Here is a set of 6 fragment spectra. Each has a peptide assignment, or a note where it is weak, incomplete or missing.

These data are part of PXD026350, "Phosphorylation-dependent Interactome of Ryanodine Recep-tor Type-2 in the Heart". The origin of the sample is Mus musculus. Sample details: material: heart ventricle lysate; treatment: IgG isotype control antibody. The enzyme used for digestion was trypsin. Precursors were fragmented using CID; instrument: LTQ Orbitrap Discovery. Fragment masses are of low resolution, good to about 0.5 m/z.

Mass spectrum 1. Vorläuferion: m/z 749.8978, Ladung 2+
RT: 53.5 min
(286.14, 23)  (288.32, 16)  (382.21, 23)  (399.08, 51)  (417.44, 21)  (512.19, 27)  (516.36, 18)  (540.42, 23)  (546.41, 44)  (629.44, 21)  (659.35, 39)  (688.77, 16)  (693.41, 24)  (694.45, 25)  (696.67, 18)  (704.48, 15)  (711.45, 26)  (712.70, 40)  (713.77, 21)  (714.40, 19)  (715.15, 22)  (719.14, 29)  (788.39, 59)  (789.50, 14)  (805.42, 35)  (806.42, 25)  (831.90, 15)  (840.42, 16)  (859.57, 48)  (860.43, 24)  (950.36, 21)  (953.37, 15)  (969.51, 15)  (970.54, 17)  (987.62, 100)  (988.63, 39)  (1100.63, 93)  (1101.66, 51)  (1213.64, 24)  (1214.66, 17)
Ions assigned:
| m/z | ion |
|---|---|
| 288.32 | y2 |
| 417.44 | y3 |
| 546.41 | y4 |
| 659.35 | y5 |
| 788.39 | y6 |
| 859.57 | y7 |
| 987.62 | y8 |
| 1100.63 | y9 |
| 1213.64 | y10 |
| 286.14 | b2 |
| 399.08 | b3 |
| 512.19 | b4 |
| 711.45 | b6 |
| 840.42 | b7 |
| 953.37 | b8 |
| 969.51 | y8-H2O |
| 970.54 | y8-NH3 |
| 382.21 | b3-NH3 |
| 693.41 | b6-H2O |
| 694.45 | b6-NH3 |
| 789.50 | y6 M+1 |
| 860.43 | y7 M+1 |
| 988.63 | y8 M+1 |
| 1101.66 | y9 M+1 |
| 1214.66 | y10 M+1 |
Candidates, best first:
1) [+57.0215]-NNLLQAELEELR	65%

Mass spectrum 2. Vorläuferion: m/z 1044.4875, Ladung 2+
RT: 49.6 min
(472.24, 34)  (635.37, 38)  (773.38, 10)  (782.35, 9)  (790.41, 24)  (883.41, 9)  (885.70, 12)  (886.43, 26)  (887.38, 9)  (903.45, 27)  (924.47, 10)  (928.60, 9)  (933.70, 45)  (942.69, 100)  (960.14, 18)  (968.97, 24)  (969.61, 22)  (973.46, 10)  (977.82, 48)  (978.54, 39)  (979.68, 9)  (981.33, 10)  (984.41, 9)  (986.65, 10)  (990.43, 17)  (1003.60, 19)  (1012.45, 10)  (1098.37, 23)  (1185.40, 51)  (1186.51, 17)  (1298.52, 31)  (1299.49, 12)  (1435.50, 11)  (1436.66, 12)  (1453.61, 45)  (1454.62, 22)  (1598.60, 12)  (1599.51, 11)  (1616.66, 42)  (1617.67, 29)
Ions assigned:
| m/z | ion |
|---|---|
| 472.24 | y5 |
| 635.37 | y6 |
| 782.35 | y7 |
| 883.41 | y8 |
| 984.41 | y9 |
| 1098.37 | y11 |
| 1185.40 | y12 |
| 1298.52 | y13 |
| 790.41 | b7 |
| 903.45 | b8 |
| 990.43 | b9 |
| 1453.61 | b14 |
| 1616.66 | b15 |
| 773.38 | b7-NH3 |
| 886.43 | b8-NH3 |
| 973.46 | b9-NH3 |
| 1436.66 | b14-NH3 |
| 1598.60 | b15-H2O |
| 887.38 | b8-NH3 M+1 |
| 1186.51 | y12 M+1 |
| 1299.49 | y13 M+1 |
| 1454.62 | b14 M+1 |
| 1599.51 | b15-H2O M+1 |
| 1617.67 | b15 M+1 |
Candidates, best first:
1) DLYANNVLSGGTTM[+15.9949]YPGIAD	90%
Elemental formula: C90H138N22O33S; Share of listed intensity explained: 57%; Specificity: one end was not made by the enzyme

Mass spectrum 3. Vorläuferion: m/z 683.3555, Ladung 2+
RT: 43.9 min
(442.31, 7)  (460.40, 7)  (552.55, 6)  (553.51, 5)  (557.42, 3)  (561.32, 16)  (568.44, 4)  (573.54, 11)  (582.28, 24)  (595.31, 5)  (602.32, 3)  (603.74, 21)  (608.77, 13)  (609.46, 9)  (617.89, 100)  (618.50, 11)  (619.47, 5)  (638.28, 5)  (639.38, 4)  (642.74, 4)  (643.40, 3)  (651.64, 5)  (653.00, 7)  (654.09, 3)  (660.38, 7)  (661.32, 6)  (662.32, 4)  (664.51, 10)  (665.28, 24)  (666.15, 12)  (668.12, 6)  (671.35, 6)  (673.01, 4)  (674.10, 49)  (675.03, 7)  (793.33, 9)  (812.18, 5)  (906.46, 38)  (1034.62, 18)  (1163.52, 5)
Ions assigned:
| m/z | ion |
|---|---|
| 460.40 | y4 |
| 573.54 | y5 |
| 793.33 | b7 |
| 906.46 | b8 |
| 1034.62 | b9 |
| 1163.52 | b10 |
| 582.28 | b10^2 |
| 442.31 | y4-H2O |
| 617.89 | b11^2 or y11-H2O^2 |
| 674.10 | parent-H2O^2 |
Candidates, best first:
1) LEGDHQLIQEAL	99%
Elemental formula: C59H96N16O21; Share of listed intensity explained: 55%; Specificity: one end was not made by the enzyme

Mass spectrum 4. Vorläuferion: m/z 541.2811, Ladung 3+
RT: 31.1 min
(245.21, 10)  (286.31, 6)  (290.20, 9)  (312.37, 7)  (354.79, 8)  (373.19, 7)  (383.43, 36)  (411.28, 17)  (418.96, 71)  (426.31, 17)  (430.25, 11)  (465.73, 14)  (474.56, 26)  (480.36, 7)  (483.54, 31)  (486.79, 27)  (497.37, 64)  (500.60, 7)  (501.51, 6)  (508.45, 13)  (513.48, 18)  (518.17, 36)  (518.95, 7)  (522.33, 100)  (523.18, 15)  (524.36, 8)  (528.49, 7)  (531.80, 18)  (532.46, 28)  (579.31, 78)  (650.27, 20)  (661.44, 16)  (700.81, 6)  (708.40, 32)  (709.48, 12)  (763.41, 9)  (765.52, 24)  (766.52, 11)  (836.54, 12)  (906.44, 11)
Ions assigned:
| m/z | ion |
|---|---|
| 579.31 | y5 |
| 290.20 | y5^2 |
| 650.27 | y6 |
| 763.41 | y7 |
| 430.25 | b7^2 |
| 486.79 | b8^2 |
| 522.33 | b9^2 |
| 373.19 | y7-H2O^2 |
| 513.48 | b9-H2O^2 |
Candidates, best first:
1) [+57.0215]-MQKEITALAPSTM[+15.9949]K	35%

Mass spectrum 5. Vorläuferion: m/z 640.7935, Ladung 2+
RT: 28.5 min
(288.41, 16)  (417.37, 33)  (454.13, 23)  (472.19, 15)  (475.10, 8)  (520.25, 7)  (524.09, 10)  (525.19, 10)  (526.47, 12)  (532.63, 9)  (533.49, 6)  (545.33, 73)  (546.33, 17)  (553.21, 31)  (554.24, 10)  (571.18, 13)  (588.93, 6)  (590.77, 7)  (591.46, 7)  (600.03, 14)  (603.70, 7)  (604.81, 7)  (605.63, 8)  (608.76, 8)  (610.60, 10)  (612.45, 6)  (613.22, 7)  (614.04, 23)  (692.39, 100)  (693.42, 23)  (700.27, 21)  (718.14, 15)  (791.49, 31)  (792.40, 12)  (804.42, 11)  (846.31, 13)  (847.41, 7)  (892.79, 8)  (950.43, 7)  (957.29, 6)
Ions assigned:
| m/z | ion |
|---|---|
| 288.41 | y2 |
| 417.37 | y3 |
| 545.33 | y5 |
| 692.39 | y6 |
| 791.49 | y7 |
| 472.19 | b5-H2O |
| 846.31 | b9-H2O |
| 546.33 | y5 M+1 |
| 693.42 | y6 M+1 |
| 792.40 | y7 M+1 |
Candidates, best first:
1) ESN[+0.9840]GTVM[+15.9949]GAELR	90%
Elemental formula: C50H85N15O22S; Share of listed intensity explained: 51%

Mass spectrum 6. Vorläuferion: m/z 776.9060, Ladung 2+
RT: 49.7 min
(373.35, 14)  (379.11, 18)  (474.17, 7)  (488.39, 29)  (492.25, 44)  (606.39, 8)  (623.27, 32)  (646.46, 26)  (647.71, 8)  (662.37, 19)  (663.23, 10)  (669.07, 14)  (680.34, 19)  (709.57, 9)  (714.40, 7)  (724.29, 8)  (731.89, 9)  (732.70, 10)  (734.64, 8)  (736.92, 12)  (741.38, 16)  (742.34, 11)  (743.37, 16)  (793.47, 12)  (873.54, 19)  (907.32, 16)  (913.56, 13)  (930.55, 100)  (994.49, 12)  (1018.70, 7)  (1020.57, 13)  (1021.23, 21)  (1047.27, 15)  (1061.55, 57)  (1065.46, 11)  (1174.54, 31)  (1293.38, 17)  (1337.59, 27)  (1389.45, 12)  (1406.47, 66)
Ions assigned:
| m/z | ion |
|---|---|
| 373.35 | y3 |
| 488.39 | y4 |
| 646.46 | y6 |
| 873.54 | y8 |
| 930.55 | y9 |
| 1061.55 | y10 |
| 1174.54 | y11 |
| 1337.59 | y12 |
| 379.11 | b3 |
| 492.25 | b4 |
| 623.27 | b5 |
| 680.34 | b6 |
| 793.47 | b7 |
| 907.32 | b8 |
| 994.49 | b9 |
| 1065.46 | b10 |
| 1293.38 | b12 |
| 1406.47 | b13 |
| 743.37 | y7-NH3 |
| 913.56 | y9-NH3 |
| 474.17 | b4-H2O |
| 662.37 | b6-H2O |
| 663.23 | b6-H2O M+1 |
Candidates, best first:
1) [+57.0215]-SAYLMGLNSADLLK	75%